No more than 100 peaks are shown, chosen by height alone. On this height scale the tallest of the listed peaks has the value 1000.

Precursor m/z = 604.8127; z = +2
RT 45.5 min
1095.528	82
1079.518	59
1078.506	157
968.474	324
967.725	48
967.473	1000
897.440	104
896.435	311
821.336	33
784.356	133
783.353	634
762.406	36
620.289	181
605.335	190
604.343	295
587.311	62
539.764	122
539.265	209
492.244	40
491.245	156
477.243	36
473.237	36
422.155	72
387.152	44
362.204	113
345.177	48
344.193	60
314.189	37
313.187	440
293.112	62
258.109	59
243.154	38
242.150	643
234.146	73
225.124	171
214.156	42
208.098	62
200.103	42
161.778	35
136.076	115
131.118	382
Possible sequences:
1. IQAIYEEQSK 0.99
Mods: none
Intensity explained: 83%
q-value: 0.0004
Protein match: Vigilin (BV898_13613, A0A1W0WA99)
Protein positions: 285-294
Taxon: Hypsibius exemplaris
Neutral mass: 1207.611 Da
Residues the ladder does not order: S9-K10
Peak labels:
136.076  imm(Y)
200.103  internal QA
214.156  a2
225.124  b2-17
234.146  y2
242.150  b2
243.154  b2 M+1
258.109  internal EQ
293.112  internal YE
313.187  b3
314.189  b3 M+1
344.193  y3-18
345.177  y3-17
362.204  y3
387.152  internal EEQ
422.155  internal YEE
473.237  y4-18
491.245  y4
492.244  y4 M+1
539.265  y9-18^2
539.764  y9-18^2 M+1
620.289  y5
783.353  y6
784.356  y6 M+1
896.435  y7
897.440  y7 M+1
967.473  y8
968.474  y8 M+1
1078.506  y9-17
1079.518  y9-17 M+1
1095.528  y9

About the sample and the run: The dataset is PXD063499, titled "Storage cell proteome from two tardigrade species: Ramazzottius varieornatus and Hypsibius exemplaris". The study's record names Ramazzottius varieornatus and Hypsibius exemplaris. Two tardigrade species with different desiccation tolerance were compared by proteomics of their isolated storage cells, aiming to identify protein differences that could explain the tolerance disparity. Storage cells were isolated from starved adult animals of each species. Recorded for this sample: material: storage cells; treatment: starved 48 h. The sample was digested using trypsin. Tandem mass spectra were obtained on Orbitrap Exploris 480 by means of HCD fragmentation.